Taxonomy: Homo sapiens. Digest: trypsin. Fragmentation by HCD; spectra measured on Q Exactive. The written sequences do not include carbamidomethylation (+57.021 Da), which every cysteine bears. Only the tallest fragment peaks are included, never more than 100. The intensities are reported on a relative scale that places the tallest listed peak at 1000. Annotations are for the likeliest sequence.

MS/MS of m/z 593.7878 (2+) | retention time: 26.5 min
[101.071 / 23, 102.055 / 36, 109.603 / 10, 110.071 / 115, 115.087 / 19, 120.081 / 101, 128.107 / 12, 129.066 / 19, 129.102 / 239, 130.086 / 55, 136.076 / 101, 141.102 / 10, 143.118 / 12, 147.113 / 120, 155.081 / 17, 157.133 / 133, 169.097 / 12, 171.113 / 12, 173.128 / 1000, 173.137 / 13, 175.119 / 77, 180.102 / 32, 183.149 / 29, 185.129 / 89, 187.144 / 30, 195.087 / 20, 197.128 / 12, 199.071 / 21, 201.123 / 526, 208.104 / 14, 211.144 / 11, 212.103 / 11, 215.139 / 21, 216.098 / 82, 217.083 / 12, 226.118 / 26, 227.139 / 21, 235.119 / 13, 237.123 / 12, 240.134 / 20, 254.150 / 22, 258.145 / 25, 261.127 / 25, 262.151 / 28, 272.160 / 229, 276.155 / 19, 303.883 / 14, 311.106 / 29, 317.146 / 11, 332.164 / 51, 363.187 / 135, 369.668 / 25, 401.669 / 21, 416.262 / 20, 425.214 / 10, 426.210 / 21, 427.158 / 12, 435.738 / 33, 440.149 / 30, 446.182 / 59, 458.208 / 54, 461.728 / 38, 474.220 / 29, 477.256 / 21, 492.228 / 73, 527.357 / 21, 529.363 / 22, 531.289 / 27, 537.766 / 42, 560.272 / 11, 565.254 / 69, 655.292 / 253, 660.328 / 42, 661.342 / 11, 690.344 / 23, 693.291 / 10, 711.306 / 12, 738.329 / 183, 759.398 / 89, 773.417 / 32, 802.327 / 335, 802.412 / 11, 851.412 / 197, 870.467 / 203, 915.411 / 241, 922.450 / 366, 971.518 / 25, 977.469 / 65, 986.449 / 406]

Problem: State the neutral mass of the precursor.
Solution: Using (m/z − 1.00728) × 2, the mass is 1185.561 Da.

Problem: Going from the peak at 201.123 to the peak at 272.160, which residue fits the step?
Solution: The residue matching the gap of 71.037 is alanine (A), residue mass 71.037.

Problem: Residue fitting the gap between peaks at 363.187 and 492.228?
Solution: The separation is 129.041, consistent with glutamate (E) at residue mass 129.043.

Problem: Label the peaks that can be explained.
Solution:
mz,ion
102.055,imm(E)
129.102,y1-H2O
130.086,y1-NH3
136.076,imm(Y)
147.113,y1
157.133,internal LA-CO
173.128,a2
185.129,internal LA
199.071,internal ES-H2O
201.123,b2
217.083,internal ES
254.150,b3-H2O
258.145,y2-H2O
261.127,internal LM[+15.9949]
272.160,b3
276.155,y2
311.106,internal M[+15.9949]Y
332.164,internal ALM[+15.9949]
363.187,y3
369.668,y6-CH4SO^2+
401.669,y6^2+
426.210,y7-CH4SO^2+
440.149,internal M[+15.9949]YE
458.208,y7^2+
474.220,y4-H2O
492.228,y4
655.292,y5
738.329,y6-CH4SO
802.327,y6
851.412,y7-CH4SO
915.411,y7
922.450,y8-CH4SO
986.449,y8

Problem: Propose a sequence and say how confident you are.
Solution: SLALM[+15.9949]YESEK
Estimated confidence: 99%

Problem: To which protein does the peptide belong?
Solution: Synaptosomal-associated protein 29 (SNAP29, O95721), residues 63 to 72.

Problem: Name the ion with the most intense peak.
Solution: m/z 173.128: a2, the first 2 residues (SL), charge 1+, minus CO.

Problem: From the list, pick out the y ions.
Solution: y1, y2, y3, y4, y5, y6, y7 and y8.

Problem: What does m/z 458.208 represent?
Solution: The peak at m/z 458.208 is the ion y7^2+, which here means the last 7 residues (LMYESEK), charge 2+.